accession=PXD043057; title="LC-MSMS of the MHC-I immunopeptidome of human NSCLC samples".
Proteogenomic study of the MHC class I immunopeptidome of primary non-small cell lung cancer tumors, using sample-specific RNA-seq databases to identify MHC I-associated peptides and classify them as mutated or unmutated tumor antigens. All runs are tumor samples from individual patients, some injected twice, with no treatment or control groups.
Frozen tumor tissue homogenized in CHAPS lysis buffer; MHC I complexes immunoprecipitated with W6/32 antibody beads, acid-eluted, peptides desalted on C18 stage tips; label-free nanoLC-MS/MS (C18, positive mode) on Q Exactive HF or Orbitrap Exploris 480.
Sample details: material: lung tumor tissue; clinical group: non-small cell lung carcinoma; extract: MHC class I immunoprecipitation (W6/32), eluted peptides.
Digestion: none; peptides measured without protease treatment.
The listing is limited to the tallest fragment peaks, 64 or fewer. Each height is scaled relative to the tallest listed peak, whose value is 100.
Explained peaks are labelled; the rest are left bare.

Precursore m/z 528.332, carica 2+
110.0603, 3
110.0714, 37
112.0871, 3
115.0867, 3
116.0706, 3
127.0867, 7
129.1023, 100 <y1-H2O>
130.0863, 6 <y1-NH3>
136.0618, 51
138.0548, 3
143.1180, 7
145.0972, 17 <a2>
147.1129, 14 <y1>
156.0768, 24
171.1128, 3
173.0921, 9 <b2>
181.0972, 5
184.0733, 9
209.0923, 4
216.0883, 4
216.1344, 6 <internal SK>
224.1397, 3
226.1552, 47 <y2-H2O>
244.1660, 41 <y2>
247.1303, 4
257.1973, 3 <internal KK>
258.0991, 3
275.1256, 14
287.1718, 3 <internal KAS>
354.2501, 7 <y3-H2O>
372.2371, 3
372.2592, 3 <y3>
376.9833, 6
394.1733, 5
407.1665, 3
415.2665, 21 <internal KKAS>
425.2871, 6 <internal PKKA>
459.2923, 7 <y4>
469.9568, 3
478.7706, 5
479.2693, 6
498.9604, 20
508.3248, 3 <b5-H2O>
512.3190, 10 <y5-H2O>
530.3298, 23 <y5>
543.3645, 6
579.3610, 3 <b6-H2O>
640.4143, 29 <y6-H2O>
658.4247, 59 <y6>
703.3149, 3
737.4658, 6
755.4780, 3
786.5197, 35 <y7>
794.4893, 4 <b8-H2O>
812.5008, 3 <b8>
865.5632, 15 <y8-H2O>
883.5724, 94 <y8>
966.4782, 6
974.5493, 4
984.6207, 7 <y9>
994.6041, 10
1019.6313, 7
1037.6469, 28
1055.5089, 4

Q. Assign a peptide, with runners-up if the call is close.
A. {"ATPKKASKPK": 0.99}

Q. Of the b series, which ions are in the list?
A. b2 and b8.

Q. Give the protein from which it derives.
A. Histone H1.0 (H1-0, P07305), residues 118 to 127.